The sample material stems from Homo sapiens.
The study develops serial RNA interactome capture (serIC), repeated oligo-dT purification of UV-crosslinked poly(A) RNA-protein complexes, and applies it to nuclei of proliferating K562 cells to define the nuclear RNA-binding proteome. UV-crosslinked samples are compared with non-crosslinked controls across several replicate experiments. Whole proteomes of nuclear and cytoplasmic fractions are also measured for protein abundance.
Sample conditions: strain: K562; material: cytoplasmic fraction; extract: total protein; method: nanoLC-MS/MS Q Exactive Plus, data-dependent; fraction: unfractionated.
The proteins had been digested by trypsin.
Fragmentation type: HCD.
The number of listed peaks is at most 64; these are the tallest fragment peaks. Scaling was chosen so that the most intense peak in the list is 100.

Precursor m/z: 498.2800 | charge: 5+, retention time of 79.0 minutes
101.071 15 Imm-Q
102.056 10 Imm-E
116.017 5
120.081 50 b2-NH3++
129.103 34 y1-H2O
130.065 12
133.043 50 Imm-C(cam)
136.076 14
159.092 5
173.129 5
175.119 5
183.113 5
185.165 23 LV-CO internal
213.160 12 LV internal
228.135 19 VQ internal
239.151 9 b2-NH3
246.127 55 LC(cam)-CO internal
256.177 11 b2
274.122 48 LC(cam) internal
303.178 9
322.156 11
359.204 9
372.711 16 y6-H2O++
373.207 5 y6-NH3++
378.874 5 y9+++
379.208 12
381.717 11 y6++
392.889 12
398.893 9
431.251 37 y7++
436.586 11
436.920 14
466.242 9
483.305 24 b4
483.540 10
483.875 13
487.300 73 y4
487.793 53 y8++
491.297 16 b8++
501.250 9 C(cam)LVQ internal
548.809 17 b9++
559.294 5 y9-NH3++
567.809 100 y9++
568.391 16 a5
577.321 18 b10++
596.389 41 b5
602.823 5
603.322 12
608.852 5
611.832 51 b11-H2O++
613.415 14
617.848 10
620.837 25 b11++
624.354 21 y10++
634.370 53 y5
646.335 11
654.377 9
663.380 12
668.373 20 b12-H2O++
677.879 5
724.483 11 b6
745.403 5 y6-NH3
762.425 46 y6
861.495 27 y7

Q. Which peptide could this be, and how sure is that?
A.
- VRVQLKQEDGSLC(cam)LVQFPSRK (prob. 0.90)

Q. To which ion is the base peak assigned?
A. That peak, m/z 567.809, is y9++: the last 9 residues (CLVQFPSRK), charge 2+.